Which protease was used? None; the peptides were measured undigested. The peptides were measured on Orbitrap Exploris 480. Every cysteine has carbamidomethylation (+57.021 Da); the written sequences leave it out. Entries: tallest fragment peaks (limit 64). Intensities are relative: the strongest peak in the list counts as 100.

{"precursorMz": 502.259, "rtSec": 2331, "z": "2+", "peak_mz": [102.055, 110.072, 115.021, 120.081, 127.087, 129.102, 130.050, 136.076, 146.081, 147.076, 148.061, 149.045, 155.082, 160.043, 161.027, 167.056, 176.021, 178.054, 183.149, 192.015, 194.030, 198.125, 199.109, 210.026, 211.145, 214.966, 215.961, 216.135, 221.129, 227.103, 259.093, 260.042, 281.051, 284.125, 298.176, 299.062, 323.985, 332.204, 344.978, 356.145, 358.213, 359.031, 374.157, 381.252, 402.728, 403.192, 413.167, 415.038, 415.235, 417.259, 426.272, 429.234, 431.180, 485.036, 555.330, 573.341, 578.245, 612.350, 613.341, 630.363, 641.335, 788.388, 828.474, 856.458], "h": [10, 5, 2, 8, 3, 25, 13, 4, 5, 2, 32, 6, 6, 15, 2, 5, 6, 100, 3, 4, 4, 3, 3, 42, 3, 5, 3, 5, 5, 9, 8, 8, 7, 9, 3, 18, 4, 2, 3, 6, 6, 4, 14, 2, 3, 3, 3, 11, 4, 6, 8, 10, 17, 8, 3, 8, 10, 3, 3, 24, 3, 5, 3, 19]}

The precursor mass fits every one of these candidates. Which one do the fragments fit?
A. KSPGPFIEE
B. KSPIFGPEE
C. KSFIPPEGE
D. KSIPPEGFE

B (KSPIFGPEE).

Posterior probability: 0.99
Peak annotations:
- 148.06: y(1)
- 630.36: b(6)
- 856.46: b(8)
- 431.18: y(4)
- 374.16: y(3)
- 130.05: y(1)-H2O
- 102.06: immonium E
- 578.25: y(5)
- 284.13: internal GPE
- 573.34: b(5)
- 426.27: b(4)
- 259.09: y(2)-H2O
- 120.08: immonium F
- 358.21: internal PIF
- 356.15: y(3)-H2O
- 216.14: b(2)
- 788.39: y(7)
- 415.24: internal PIFG
- 641.34: internal PIFGPE
- 612.35: b(6)-H2O
- 413.17: y(4)-H2O
- 555.33: b(5)-H2O
- 613.34: b(6)-NH3
- 199.11: b(2)-NH3
- 298.18: internal SPI
- 198.13: b(2)-H2O